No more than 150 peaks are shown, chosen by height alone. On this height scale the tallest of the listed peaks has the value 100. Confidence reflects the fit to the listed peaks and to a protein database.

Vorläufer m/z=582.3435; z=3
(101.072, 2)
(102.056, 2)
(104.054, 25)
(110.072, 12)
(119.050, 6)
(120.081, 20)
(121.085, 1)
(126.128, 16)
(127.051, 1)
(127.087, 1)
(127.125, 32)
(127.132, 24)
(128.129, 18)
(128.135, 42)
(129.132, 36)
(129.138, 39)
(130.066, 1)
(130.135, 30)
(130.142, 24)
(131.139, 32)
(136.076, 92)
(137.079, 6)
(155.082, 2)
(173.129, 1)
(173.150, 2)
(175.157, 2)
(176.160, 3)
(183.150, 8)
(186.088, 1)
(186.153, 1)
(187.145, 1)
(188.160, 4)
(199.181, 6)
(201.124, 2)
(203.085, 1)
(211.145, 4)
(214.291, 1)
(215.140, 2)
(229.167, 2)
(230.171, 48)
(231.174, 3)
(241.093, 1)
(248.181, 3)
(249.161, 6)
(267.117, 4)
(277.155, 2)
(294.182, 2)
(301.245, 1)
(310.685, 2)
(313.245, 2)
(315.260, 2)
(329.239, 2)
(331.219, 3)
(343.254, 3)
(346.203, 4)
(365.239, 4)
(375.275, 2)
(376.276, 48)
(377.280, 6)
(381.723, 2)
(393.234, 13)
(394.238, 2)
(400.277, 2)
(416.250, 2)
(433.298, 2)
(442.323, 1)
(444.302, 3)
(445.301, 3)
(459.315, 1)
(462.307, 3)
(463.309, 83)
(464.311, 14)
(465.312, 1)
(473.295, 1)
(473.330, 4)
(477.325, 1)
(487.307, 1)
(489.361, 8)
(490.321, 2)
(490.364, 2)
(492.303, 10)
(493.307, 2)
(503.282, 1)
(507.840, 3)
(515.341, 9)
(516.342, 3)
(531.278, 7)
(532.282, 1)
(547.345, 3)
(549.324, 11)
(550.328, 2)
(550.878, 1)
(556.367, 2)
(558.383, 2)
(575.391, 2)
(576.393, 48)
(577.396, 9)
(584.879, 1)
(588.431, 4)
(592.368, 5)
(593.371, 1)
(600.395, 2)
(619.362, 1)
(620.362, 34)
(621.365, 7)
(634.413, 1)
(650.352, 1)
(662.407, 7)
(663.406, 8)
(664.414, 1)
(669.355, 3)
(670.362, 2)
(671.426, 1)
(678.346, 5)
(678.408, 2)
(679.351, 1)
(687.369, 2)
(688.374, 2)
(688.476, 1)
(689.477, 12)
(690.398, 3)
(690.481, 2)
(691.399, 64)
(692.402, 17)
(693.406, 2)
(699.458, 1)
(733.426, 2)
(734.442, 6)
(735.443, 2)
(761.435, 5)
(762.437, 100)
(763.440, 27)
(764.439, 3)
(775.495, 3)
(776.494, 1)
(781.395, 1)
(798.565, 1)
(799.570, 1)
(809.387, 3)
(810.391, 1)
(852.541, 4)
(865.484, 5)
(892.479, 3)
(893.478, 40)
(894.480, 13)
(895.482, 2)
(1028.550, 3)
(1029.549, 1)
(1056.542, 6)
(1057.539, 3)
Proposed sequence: [TMT6plex]-YVGAAAMYLISK[TMT6plex]
Chance of being right: 99%
Could also be: none found
Molecular formula: C76[13C]8H135N15[15N]2O20S
Monoisotopic mass: 1743.9999 Da
Precursor error: +5.0 ppm
Explained intensity: 82%
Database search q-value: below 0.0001
Order taken from the database: none
Fragment annotation:
- 376.28: y1+
- 463.31: y2+
- 576.39: y3+
- 689.48: y4+
- 852.54: y5+
- 393.23: b1+
- 492.30: b2+
- 549.32: b3+
- 620.36: b4+
- 691.40: b5+
- 762.44: b6+
- 893.48: b7+
- 1056.54: b8+
- 445.30: y2-H2O+
- 558.38: y3-H2O+
- 365.24: a1+
- 592.37: a4+
- 663.41: a5+
- 734.44: a6+
- 865.48: a7+
- 1028.55: a8+
- 173.13: int IS-CO
- 201.12: int IS
- 203.09: int AM
- 249.16: int YL-CO
- 277.16: int YL
- 104.05: immonium M
- 136.08: immonium Y
- 230.17: whole tag
- 126.13: reporter ion
- 127.13: reporter ion
- 127.13: reporter ion
- 128.13: reporter ion
- 128.14: reporter ion
- 129.13: reporter ion
- 129.14: reporter ion
- 130.14: reporter ion
- 130.14: reporter ion
- 131.14: reporter ion
- 137.08: immonium Y isotope
- 231.17: whole tag isotope
- 377.28: y1+ isotope
- 394.24: b1+ isotope
- 464.31: y2+ isotope
- 465.31: y2+ 2nd isotope
- 493.31: b2+ isotope
- 550.33: b3+ isotope
- 577.40: y3+ isotope
- 593.37: a4+ isotope
- 621.37: b4+ isotope
- 664.41: a5+ isotope
- 690.48: y4+ isotope
- 692.40: b5+ isotope
- 693.41: b5+ 2nd isotope
- 735.44: a6+ isotope
- 763.44: b6+ isotope
- 764.44: b6+ 2nd isotope
- 894.48: b7+ isotope
- 895.48: b7+ 2nd isotope
- 1029.55: a8+ isotope
- 1057.54: b8+ isotope

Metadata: The sample was obtained from Mus musculus. Sample details: material: skeletal muscle. The digestion used trypsin. Source instrument: Q Exactive HF.